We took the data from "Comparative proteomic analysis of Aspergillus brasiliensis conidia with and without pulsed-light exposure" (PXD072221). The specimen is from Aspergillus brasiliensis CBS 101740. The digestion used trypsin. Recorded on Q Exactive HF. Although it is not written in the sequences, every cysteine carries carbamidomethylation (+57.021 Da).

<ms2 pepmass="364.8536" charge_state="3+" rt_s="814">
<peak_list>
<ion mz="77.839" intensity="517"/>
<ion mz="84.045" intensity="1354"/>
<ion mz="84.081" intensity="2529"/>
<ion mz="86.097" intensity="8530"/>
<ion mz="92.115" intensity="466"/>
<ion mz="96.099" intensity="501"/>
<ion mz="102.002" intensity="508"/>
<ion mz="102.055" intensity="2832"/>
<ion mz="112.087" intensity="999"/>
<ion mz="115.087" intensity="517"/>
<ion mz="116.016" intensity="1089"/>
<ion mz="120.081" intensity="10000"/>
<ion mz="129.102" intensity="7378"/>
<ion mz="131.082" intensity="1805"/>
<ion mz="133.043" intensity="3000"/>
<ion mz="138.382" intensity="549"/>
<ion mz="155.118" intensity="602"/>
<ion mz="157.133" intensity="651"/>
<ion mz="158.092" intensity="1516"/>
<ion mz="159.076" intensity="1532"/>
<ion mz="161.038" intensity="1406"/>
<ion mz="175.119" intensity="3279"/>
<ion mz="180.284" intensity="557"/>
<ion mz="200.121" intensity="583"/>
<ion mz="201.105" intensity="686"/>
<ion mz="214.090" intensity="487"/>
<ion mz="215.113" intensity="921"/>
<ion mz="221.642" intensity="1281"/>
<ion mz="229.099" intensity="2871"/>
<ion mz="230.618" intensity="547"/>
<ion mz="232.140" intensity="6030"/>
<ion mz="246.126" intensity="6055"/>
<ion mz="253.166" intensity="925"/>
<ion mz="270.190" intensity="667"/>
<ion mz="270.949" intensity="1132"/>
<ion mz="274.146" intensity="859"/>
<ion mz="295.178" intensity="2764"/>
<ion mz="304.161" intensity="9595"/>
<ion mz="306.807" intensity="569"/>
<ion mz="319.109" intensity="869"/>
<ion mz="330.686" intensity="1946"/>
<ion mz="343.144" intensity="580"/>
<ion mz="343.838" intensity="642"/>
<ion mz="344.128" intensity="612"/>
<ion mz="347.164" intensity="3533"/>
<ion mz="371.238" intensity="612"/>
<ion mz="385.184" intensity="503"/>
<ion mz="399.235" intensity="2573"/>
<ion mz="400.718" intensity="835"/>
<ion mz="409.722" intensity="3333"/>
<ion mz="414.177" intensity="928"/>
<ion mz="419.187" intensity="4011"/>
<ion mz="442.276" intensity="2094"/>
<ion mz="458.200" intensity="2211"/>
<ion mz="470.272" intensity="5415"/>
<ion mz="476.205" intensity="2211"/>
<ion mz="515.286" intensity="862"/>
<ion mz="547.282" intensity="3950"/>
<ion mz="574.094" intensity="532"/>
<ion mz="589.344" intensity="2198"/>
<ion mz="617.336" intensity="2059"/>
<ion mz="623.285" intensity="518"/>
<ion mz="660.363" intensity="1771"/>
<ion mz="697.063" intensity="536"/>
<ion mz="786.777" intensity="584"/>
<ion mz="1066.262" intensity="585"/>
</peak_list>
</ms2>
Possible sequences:
1. IREAFEDGR (0.99)
Modified residues: none
Molecular formula: C46H73N15O16
Monoisotopic mass: 1091.5360 Da
Matched intensity: 45%
Bonds covered: 7 of 8
Species: Aspergillus brasiliensis
Neutral mass: 1091.539 Da
What each peak is: 84.05 [immonium E-H2O] | 86.10 [immonium L/I] | 102.06 [immonium E] | 112.09 [immonium R-NH3] | 120.08 [immonium F] | 158.09 [y1-NH3] | 175.12 [y1] | 200.12 [b3++] | 215.11 [y2-NH3] | 232.14 [y2] | 253.17 [b2-NH3] | 270.19 [b2] | 347.16 [y3] | 371.24 [a3] | 399.24 [b3] | 442.28 [a4] | 458.20 [y4-H2O] | 470.27 [b4] | 476.21 [y4] | 589.34 [a5] | 617.34 [b5] | 623.29 [y5]